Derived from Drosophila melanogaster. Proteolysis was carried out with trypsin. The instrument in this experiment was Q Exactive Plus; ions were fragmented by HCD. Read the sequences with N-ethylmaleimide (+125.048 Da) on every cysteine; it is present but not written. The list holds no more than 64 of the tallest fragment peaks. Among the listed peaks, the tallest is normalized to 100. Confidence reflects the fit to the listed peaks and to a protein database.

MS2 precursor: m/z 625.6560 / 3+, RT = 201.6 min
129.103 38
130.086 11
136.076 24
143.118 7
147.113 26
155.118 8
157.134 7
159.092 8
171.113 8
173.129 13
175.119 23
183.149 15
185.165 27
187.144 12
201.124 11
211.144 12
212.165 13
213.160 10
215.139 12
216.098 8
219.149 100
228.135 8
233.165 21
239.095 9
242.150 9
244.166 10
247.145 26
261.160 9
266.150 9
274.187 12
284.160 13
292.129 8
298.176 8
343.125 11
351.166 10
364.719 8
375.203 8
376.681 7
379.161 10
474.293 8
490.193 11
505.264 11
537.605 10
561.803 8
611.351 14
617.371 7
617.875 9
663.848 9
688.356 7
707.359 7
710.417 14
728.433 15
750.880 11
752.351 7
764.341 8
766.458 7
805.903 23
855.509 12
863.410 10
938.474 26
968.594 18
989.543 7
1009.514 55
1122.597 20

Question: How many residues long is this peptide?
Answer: It contains 16 residues.

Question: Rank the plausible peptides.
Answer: FVQSSGFIACVHDLVK
Certainty: 99%

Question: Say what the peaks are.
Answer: y1-H2O+ at 129.103; y1-NH3+ at 130.086; y1+ at 147.113; internal LV-CO at 185.165; internal LV at 213.160; internal QS at 216.098; a2+ at 219.149; internal VQ at 228.135; internal FI-CO at 233.165; b2+ at 247.145; internal FI at 261.160; internal SGF at 292.129; b3+ at 375.203; internal SSGF at 379.161; y4+ at 474.293; y8++ at 505.264; y9++ at 561.803; y5+ at 611.351; y11++ at 663.848; y12++ at 707.359; y6+ at 710.417; y13++ at 750.880; y14-H2O++ at 805.903; y7+ at 938.474; y8+ at 1009.514; y9+ at 1122.597